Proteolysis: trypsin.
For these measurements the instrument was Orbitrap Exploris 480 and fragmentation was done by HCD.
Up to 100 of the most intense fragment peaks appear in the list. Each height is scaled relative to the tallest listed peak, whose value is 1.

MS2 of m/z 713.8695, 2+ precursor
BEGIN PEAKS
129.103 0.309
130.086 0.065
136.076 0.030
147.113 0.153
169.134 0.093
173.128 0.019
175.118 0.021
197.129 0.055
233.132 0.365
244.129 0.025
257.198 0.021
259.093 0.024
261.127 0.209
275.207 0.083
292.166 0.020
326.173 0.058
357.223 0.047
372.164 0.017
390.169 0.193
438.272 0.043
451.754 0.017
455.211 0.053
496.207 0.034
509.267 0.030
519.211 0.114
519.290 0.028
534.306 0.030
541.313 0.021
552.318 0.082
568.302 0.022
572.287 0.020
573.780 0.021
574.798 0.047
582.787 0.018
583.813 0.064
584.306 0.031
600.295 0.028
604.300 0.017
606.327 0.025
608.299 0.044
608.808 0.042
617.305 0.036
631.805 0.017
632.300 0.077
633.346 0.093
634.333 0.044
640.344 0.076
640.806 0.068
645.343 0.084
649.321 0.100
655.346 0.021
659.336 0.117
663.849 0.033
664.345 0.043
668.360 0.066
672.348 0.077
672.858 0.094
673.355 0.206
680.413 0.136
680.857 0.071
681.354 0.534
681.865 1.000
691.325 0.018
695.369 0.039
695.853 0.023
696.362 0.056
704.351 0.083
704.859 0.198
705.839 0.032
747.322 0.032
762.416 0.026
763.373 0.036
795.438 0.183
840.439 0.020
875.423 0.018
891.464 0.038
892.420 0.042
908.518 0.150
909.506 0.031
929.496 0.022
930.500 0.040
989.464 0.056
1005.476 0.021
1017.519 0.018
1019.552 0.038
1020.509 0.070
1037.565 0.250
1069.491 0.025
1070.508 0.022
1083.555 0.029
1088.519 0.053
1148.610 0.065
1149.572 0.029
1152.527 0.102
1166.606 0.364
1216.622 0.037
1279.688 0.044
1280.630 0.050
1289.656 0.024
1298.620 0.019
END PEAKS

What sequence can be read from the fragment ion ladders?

The neutral mass is 1425.724 Da for the 2+ precursor at m/z 713.8695.

y ladder from the C-terminus, baseline water + proton = 19.018:
y1 147.113: +128.095 = K
y2 275.207: +128.094 = K
y3 438.272: +163.065 = Y
y4 552.318: +114.046 = N
y5 680.413: +128.095 = K
y6 795.438: +115.025 = D
y7 908.518: +113.080 = L/I
y8 1037.565: +129.047 = E
y9 1166.606: +129.041 = E
y10 1279.688: +113.082 = L/I
Delta (MH+ - last y): 147.04 = M(+15.99)

b-ion ladder, read starting at the N-terminus, from a single proton (1.007):
b2 261.127: +260.120 = a mass that would fit L/I + M(+15.99), or P + Y
b3 390.169: +129.042 = E
b4 519.211: +129.042 = E
b5 632.300: +113.089 = L/I
b6 747.322: +115.022 = D
b7 875.423: +128.101 = K
b8 989.464: +114.041 = N
b9 1152.527: +163.063 = Y
b10 1280.630: +128.103 = K
(MH+ - H2O) less the final b ion: 128.09 = K

The matching peptide is M(ox)LEEIDKNYKK; 1425.717 Da is its calculated mass. The mass differences alone cannot distinguish L from I.

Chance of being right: 99%
Assigned peaks:
681.865,p-CH4SO++
233.132,a(2)
1166.606,y(9)
129.103,y(1)-H2O
1037.565,y(8)
261.127,b(2)
704.859,p-H2O++
390.169,b(3)
795.438,y(6)
147.113,y(1)
908.518,y(7)
680.413,y(5)
519.211,b(4)
1152.527,b(9)
275.207,y(2)
552.318,y(4)
632.300,b(5)
640.344,y(10)++
640.806,b(10)++
1148.610,y(9)-H2O
130.086,y(1)-NH3
583.813,y(9)++
326.173,b(3)-CH4SO
989.464,b(8)
197.129,b(2)-CH4SO
455.211,b(4)-CH4SO
1280.630,b(10)
574.798,y(9)-H2O++
1279.688,y(10)
438.272,y(3)
1019.552,y(8)-H2O
1216.622,b(10)-CH4SO
747.322,b(6)
136.076,Imm-Y
534.306,y(4)-H2O
1149.572,y(9)-NH3
519.290,y(8)++
244.129,internal DK
259.093,internal EE
568.302,b(5)-CH4SO
257.198,y(2)-H2O
292.166,internal YK
875.423,b(7)
372.164,b(3)-H2O
631.805,b(10)-H2O++
604.300,a(5)